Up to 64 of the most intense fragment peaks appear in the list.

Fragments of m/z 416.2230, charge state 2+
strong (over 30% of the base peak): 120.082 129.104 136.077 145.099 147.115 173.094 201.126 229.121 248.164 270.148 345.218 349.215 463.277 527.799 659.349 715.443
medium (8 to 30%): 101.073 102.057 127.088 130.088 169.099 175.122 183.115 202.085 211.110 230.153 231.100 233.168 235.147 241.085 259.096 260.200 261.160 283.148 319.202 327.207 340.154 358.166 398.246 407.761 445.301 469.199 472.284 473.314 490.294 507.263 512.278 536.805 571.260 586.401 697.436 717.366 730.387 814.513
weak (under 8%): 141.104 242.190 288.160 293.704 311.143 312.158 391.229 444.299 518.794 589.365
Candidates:
- TAFYTTK | 0.99
Modifications: none
Calculated mass: 830.4174 Da
Mass error: +16.9 ppm
Backbone bonds with an ion: 6 of 6
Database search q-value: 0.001
Order not shown by the fragments: none
Marked peaks:
  120.082 immonium F
  129.104 y1-H2O+
  130.088 y1-NH3+
  136.077 immonium Y
  145.099 a2+
  147.115 y1+
  173.094 b2+
  230.153 y2-H2O+
  248.164 y2+
  349.215 y3+
  512.278 y4+
  659.349 y5+
  730.387 y6+

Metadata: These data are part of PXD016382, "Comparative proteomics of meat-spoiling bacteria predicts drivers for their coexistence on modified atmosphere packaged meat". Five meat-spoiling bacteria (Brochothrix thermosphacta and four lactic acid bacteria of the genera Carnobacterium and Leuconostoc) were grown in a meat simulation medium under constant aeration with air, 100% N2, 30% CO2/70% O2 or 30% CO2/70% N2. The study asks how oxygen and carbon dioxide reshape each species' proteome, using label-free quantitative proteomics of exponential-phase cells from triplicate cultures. Recorded for this sample: material: bacterial cells; medium: meat simulation medium; time: exponential growth phase. Digestion enzyme: trypsin. Instrument used: Q Exactive HF-X. Fragmentation used: HCD.